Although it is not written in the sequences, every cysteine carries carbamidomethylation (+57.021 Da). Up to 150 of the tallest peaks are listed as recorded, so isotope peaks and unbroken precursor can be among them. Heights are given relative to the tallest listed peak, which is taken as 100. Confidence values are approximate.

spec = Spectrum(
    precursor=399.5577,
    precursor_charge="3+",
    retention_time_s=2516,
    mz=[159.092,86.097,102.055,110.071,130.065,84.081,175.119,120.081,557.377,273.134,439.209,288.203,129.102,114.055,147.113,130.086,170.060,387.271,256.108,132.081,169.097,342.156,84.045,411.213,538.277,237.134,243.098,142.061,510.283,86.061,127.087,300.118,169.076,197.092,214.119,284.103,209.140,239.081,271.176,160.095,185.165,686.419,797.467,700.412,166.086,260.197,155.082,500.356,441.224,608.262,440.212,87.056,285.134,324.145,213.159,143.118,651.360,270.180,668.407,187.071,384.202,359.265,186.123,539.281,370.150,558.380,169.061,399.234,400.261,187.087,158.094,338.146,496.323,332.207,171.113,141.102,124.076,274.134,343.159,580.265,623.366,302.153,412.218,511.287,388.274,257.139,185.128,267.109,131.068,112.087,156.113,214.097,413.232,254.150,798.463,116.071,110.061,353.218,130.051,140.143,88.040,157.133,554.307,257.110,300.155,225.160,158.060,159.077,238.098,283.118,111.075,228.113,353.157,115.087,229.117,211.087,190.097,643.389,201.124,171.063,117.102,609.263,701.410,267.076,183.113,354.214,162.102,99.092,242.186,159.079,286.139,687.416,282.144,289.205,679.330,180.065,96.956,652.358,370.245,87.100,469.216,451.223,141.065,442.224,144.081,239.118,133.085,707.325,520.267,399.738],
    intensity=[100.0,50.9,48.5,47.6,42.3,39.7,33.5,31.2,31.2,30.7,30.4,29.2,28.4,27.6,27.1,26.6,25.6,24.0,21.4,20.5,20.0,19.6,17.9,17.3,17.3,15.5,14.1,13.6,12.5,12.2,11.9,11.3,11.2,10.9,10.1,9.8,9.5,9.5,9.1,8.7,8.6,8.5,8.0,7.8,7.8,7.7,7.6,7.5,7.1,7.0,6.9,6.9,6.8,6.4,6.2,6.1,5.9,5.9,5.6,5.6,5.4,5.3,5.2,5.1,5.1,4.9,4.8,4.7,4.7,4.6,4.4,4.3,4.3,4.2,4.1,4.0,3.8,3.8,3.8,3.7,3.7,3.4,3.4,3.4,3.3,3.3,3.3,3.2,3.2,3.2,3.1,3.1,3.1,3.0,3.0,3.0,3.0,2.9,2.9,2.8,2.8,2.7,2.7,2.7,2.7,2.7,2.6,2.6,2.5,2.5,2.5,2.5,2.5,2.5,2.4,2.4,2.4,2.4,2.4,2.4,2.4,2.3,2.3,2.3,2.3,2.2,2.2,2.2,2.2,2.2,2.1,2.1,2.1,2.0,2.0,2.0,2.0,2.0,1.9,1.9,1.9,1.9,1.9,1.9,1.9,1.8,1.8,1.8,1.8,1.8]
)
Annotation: 84.08 = immonium K-NH3 | 86.10 = immonium L/I | 87.06 = immonium N | 87.10 = immonium L/I isotope | 110.07 = immonium H | 111.08 = immonium H isotope | 120.08 = immonium F | 129.10 = y1-H2O | 130.09 = y1-NH3 | 147.11 = y1 | 159.09 = immonium W | 160.10 = immonium W isotope | 186.12 = a2 | 197.09 = b2-NH3 | 214.12 = b2 | 242.19 = y2-H2O | 260.20 = y2 | 302.15 = internal PGF | 342.16 = internal GFH | 343.16 = internal GFH isotope | 359.27 = y3 | 384.20 = internal FHV | 439.21 = internal PGFH | 440.21 = internal PGFH isotope | 441.22 = internal GFHV | 442.22 = internal GFHV isotope | 496.32 = y4 | 538.28 = internal PGFHV | 539.28 = internal PGFHV isotope | 643.39 = y5 | 651.36 = internal PGFHVL | 652.36 = internal PGFHVL isotope | 700.41 = y6 | 701.41 = y6 isotope | 797.47 = y7 | 798.46 = y7 isotope
Suggested sequence: VNWPGFHVLK (99%)
PTMs: none
Chemical formula: C59H85N15O12
Calculated mass: 1195.6502 Da
Precursor error: +0.9 ppm
Backbone bonds with an ion: 8 of 9

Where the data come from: Digestion protease: trypsin. Tandem mass spectra were obtained by HCD.